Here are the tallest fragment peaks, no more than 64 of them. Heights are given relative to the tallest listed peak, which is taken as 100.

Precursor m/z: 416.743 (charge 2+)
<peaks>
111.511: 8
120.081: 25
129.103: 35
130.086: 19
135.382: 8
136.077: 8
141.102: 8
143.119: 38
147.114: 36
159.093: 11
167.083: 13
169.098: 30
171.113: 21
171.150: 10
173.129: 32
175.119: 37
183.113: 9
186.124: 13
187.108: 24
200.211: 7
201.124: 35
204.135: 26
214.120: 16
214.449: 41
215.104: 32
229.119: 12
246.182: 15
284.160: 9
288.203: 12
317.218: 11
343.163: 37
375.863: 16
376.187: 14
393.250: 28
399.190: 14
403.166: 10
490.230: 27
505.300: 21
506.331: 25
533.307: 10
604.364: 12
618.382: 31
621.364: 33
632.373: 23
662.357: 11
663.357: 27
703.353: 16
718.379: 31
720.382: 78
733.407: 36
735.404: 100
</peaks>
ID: VDLSTIGK
Assignment confidence: 0.95
Other possibilities: none in contention
Modified residues: none
Chemical formula: C36H65N9O13
Calculated mass: 831.4702 Da
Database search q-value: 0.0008
Order not fixed by the main ion series: S4-T5
Explained peaks:
* 129.103 = y1-H2O
* 130.086 = y1-NH3
* 147.114 = y1
* 186.124 = y2-H2O
* 187.108 = a2
* 201.124 = y4-NH3^2
* 204.135 = y2
* 215.104 = b2
* 317.218 = y3
* 505.300 = y5
* 618.382 = y6
* 733.407 = y7
Probably mixed in: VNDLFVK (2+, m/z 417.74): b2 214.120, y2 246.182, y3 393.250, y4 506.331, y5 621.364, y6 735.404

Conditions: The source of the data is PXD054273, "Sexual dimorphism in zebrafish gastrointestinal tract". Organism of origin: Danio rerio. Experimental condition: material: gastrointestinal tract. Digestion enzyme: trypsin. Acquired on Q Exactive HF with HCD.